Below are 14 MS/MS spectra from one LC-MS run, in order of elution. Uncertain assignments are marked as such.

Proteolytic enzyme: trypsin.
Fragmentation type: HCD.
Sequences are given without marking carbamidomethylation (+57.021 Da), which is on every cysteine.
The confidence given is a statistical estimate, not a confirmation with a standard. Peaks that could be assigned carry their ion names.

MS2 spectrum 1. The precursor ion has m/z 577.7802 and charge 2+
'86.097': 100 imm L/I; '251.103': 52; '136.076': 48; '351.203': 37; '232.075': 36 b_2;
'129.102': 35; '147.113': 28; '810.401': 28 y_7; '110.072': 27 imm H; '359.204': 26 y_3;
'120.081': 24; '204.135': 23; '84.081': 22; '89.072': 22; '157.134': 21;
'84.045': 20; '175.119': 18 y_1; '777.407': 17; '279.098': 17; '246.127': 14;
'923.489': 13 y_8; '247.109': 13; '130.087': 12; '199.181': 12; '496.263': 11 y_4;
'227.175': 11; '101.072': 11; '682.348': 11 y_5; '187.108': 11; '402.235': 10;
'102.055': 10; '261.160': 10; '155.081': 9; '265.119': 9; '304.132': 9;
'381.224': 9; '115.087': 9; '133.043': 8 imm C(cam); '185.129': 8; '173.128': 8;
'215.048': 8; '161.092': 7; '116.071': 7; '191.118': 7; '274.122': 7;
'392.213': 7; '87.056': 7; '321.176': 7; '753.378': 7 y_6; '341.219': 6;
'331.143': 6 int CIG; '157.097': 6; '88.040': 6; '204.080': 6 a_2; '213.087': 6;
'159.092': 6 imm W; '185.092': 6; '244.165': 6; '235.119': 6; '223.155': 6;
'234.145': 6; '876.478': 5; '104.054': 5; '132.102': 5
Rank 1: ACIGAWHPSR
ID confidence: 0.99
Chemical formula: C50H75N17O13S | Specificity: one end was not made by the enzyme

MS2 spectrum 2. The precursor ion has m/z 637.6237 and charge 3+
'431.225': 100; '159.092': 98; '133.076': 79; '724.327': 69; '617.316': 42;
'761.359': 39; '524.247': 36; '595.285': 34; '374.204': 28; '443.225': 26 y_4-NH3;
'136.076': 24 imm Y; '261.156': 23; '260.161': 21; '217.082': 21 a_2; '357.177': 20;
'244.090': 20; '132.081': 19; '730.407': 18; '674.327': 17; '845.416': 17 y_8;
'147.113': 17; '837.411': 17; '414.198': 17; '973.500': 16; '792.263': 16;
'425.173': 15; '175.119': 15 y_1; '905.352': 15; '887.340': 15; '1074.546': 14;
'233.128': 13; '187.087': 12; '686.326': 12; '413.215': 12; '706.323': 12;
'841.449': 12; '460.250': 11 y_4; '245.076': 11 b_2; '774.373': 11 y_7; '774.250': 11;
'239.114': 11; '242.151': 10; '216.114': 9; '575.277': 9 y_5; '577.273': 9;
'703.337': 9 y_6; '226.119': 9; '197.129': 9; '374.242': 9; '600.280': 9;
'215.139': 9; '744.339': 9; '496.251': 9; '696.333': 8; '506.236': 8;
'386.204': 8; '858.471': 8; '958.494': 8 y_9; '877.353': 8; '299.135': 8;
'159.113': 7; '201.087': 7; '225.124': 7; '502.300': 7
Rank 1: DESSPYAAMLAAQDVADR with an M+1 precursor
ID confidence: 0.90
Chemical formula: C79H124N22O31S

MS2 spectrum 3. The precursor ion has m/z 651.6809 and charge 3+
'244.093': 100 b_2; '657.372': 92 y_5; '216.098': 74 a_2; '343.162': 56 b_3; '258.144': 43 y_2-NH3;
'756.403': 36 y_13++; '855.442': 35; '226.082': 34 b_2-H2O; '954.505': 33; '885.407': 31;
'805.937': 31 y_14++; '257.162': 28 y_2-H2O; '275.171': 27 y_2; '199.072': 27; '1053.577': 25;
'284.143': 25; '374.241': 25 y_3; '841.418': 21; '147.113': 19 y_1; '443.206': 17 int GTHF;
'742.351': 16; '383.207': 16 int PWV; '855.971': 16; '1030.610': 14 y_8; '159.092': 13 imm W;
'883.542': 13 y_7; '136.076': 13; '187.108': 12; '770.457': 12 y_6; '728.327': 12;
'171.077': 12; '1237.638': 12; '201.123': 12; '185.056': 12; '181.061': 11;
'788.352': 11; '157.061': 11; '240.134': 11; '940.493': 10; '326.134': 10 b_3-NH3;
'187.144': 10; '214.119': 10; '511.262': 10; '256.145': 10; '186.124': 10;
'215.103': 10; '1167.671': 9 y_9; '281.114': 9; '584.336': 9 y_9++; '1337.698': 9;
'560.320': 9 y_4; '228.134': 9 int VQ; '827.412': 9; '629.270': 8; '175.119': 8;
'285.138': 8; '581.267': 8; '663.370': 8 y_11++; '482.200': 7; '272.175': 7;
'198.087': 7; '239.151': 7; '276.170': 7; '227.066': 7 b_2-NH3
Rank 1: NEVVGEGTHFLIPWVQK
ID confidence: 0.99
Chemical formula: C91H137N23O25

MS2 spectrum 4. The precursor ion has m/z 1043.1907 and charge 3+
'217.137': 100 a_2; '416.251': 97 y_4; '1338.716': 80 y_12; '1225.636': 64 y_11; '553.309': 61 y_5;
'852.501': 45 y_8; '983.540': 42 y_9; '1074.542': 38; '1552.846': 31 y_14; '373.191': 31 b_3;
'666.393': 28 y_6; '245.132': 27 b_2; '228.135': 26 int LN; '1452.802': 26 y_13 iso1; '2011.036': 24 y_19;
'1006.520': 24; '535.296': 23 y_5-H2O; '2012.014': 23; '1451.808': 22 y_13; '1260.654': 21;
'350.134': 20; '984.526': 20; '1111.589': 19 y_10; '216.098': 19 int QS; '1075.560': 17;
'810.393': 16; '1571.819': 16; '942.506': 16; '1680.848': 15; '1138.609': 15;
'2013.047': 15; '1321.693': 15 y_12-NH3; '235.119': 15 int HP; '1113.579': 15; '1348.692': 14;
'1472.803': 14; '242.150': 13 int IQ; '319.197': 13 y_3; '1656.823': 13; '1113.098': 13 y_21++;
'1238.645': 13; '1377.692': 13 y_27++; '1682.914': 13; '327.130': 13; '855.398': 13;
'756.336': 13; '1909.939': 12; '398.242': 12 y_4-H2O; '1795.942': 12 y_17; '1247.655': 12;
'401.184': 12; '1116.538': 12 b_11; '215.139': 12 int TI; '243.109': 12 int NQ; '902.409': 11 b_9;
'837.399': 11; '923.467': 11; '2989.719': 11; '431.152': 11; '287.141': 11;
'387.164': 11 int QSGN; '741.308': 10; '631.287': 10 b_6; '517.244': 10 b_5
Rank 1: MIQSGNGDVTITNDGATILNQMSVIHPTAK with an M+1 precursor
ID confidence: 0.55
Other contenders: MIQSGNGDVTITN(deam)DGATILNQMSVIHPTAK (prob. 0.40)
The extra dalton could be deamidation or an isotope peak.

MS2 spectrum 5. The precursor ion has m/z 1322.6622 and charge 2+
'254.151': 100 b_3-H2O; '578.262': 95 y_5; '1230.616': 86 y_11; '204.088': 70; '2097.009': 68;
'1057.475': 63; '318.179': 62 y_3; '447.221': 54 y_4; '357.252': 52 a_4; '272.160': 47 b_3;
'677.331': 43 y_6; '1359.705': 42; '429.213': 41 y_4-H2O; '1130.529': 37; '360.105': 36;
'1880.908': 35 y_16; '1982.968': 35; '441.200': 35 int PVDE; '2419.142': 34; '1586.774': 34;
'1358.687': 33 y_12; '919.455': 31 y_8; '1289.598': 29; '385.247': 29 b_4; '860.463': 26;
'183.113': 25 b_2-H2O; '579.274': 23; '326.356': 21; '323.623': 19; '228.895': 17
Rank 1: LSAIYGGTYMLDKPVDEIVMENGK with an M+1 precursor
ID confidence: 0.90
Chemical formula: C117H187N27O38S2

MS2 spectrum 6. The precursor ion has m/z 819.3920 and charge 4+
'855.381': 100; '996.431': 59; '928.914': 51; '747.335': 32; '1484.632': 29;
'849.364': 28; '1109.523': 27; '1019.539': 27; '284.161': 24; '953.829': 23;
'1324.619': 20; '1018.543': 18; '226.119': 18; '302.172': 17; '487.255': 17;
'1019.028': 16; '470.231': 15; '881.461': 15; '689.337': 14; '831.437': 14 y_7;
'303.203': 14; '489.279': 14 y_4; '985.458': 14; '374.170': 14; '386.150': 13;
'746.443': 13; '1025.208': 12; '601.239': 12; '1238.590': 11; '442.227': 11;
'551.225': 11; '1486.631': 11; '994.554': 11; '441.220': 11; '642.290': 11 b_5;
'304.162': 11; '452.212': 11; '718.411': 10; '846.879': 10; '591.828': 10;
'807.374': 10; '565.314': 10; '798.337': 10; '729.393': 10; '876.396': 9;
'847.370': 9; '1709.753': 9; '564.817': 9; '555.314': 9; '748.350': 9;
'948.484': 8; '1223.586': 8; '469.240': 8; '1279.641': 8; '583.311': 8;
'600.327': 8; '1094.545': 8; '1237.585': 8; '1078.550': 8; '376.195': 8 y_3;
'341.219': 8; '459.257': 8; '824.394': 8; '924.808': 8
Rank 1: LDEHFPLVTWQTGSGTQSN(deam)MNVNEVISNR
ID confidence: 0.25
Other contenders: LDEHFPLVTWQTGSGTQSNMN(deam)VNEVISNR (prob. 0.20); LDEHFPLVTWQ(deam)TGSGTQSNMNVNEVISNR (prob. 0.05); LDEHFPLVTWQTGSGTQ(deam)SNMNVNEVISNR (prob. 0.05)

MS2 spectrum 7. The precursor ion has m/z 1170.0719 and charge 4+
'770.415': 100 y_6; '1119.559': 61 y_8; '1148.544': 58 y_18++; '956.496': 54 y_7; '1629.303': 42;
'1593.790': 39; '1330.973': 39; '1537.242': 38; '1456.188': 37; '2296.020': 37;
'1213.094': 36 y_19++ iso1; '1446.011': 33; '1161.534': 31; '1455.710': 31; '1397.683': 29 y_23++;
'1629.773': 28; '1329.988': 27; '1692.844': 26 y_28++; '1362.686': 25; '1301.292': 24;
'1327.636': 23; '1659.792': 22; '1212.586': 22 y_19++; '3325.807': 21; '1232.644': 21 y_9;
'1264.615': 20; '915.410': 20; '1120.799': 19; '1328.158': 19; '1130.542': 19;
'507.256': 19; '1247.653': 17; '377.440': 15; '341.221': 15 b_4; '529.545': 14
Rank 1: ALGVSNFSCNQLQALYDAAEVKPANQQVECHIYWPQQELR with an M+2 precursor
ID confidence: 0.45
Other contenders: ALGVSNFSCNQLQALYDAAEVKPAN(deam)QQVECHIYWPQQELR with an M+1 precursor (prob. 0.05)
The extra dalton could be deamidation or an isotope peak.

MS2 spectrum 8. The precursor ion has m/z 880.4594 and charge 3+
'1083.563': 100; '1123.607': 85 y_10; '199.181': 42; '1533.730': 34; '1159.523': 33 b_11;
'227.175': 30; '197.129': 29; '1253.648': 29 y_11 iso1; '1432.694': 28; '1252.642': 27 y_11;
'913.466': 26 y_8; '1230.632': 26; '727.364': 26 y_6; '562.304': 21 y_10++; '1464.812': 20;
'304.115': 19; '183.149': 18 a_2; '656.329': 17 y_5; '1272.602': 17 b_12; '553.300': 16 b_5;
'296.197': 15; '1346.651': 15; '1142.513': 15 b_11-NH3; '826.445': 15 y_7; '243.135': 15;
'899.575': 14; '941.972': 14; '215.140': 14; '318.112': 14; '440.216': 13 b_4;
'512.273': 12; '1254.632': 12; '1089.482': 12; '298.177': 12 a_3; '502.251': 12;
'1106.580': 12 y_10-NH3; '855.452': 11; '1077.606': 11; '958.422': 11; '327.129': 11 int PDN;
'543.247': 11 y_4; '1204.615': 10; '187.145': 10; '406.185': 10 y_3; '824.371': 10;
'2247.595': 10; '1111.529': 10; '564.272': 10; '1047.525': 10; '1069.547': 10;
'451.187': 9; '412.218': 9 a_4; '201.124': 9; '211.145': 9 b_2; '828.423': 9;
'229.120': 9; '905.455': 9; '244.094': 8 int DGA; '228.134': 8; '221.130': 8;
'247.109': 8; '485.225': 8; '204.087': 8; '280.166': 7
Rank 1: LPDNLSFEDGALIEPLSVAIHACR with an M+2 precursor
ID confidence: 0.90
Chemical formula: C116H185N31O37S

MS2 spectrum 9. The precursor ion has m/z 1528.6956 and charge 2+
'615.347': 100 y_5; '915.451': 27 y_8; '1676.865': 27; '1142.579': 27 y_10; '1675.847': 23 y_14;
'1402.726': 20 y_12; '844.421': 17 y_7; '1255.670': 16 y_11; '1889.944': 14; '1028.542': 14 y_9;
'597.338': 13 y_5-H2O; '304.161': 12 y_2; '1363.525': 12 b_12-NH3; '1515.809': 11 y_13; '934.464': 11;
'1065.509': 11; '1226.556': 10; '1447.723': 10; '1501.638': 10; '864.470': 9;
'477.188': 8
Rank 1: QDFEENGSMENVCLFLNLANDPTIER with an M+1 precursor
ID confidence: 0.55
Other contenders: QDFEENGSMEN(deam)VCLFLNLANDPTIER (prob. 0.20); QDFEEN(deam)GSMENVCLFLNLANDPTIER (prob. 0.15)
The extra dalton could be deamidation or an isotope peak.

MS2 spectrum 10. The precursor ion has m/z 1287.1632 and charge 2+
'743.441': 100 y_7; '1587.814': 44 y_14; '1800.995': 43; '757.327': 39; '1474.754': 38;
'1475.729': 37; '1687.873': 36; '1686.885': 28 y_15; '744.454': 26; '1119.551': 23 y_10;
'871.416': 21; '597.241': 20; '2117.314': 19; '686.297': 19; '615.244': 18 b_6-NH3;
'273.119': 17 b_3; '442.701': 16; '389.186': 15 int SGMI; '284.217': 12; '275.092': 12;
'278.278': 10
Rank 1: QSGMIDAALVLNQLTCN(deam)GVLEGIR
ID confidence: 0.90
Chemical formula: C108H185N31O37S2

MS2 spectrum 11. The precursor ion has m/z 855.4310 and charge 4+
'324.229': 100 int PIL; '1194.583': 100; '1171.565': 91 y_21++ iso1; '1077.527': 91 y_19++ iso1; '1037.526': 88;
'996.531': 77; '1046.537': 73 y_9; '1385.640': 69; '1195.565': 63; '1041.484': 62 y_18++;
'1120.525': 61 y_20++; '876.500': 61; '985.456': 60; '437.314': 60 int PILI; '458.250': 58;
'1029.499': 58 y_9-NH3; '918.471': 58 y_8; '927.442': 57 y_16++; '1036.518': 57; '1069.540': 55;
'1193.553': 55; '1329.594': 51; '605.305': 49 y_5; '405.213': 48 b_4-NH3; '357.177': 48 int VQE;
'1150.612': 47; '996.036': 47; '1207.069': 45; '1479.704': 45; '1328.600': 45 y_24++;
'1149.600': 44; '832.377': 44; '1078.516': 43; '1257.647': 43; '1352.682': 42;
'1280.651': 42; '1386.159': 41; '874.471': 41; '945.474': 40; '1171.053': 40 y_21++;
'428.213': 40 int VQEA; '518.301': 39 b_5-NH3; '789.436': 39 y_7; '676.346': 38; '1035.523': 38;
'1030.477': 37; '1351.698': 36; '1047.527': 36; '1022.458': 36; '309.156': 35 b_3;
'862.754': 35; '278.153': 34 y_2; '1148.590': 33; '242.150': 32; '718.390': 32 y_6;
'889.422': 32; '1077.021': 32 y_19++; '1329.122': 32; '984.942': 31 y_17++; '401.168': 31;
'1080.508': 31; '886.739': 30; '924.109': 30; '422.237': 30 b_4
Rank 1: NPPILILDEATSALDSHSEHMVQEALNNVMK with an M+2 precursor
ID confidence: 0.99
Chemical formula: C146H238N40O50S2

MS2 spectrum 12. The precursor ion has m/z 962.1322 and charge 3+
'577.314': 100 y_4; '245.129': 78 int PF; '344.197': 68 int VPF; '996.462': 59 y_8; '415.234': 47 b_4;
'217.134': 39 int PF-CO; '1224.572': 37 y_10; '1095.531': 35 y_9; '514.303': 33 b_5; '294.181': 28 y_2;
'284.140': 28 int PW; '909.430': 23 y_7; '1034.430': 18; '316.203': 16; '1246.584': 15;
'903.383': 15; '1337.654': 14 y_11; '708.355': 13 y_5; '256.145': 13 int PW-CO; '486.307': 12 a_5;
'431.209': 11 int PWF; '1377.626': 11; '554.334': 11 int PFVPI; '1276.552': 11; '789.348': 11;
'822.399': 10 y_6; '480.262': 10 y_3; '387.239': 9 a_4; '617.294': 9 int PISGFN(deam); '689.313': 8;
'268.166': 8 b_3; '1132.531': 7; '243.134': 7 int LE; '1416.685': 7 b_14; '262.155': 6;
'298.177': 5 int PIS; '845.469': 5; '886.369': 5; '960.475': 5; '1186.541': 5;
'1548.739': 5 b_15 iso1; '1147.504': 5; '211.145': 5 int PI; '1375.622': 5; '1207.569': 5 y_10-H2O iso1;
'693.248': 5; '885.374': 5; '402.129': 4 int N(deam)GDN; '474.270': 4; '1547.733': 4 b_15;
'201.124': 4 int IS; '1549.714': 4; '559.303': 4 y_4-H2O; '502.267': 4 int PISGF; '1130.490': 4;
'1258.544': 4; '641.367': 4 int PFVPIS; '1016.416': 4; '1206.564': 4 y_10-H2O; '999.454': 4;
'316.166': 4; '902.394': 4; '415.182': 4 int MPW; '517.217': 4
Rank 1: AVPFVPISGFN(deam)GDNMLEVSSNMPWFK
ID confidence: 0.80
Other contenders: AVPFVPISGFNGDN(deam)MLEVSSNMPWFK (prob. 0.15)
The doubt is over which residue is modified.

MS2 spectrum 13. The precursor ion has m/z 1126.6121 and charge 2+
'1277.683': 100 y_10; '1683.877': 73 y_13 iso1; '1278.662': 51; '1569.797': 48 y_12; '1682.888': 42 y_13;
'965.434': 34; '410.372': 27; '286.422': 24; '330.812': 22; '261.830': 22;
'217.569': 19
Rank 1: VPTTGIIEYPFDLEQIIFR with an M+1 precursor
ID confidence: 0.60

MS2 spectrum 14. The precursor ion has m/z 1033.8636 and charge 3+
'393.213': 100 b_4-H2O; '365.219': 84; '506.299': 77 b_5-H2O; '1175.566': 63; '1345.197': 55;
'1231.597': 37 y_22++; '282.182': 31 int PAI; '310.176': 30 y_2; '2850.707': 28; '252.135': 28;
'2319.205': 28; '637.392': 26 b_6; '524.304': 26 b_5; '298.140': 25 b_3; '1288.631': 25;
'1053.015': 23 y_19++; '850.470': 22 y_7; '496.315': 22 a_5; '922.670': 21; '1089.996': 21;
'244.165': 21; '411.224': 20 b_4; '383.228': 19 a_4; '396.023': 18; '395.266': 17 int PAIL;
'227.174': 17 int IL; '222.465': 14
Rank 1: EPAILLLDEATSALDTESEHLVQEAIYK with an M+1 precursor
ID confidence: 0.55